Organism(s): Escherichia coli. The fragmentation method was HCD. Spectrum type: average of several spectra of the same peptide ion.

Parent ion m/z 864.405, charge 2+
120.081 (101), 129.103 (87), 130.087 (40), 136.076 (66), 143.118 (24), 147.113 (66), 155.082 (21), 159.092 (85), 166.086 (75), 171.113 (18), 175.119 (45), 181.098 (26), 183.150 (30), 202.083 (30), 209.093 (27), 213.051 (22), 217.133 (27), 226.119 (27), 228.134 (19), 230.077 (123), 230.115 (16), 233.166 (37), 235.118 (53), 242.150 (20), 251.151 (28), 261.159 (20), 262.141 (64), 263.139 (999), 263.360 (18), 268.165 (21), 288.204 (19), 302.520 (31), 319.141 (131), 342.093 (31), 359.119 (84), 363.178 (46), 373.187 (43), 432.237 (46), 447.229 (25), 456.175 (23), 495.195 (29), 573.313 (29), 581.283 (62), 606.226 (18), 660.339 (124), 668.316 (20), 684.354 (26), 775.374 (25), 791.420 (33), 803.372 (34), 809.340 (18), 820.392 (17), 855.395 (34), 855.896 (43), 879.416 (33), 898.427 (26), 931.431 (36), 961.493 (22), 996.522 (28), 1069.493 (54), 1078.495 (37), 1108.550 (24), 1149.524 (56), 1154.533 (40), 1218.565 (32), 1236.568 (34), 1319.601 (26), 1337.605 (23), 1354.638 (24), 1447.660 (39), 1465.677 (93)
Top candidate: NDEPLPHQFASTQPF, confident
Calculated mass: 1726.7951 Da
Matched intensity: 60%
Bond coverage: 11 of 14
Stretches of unproven order: N1-D2, L5-H7
Fragment ions: y1+ at 166.086, y2+ at 263.139, b2+ at 230.077, b3+ at 359.119, b4+ at 456.175, b7+ at 803.372, b8+ at 931.431, b9+ at 1078.495, b10+ at 1149.524, b11+ at 1236.568, b12+ at 1337.605, b13+ at 1465.677, y3-H2O+ at 373.187, b2-NH3+ at 213.051, b3-NH3+ at 342.093, b11-H2O+ at 1218.565, b12-H2O+ at 1319.601, b13-H2O+ at 1447.660, a2+ at 202.083, a7+ at 775.374, precursor-H2O++ at 855.395, precursor-NH3++ at 855.896, int QP at 226.119, int TQ at 230.115, int PH at 235.118, int PHQ at 363.178, int PLPHQ at 573.313, int PHQFA at 581.283, int PHQFAS at 668.316, imm. F at 120.081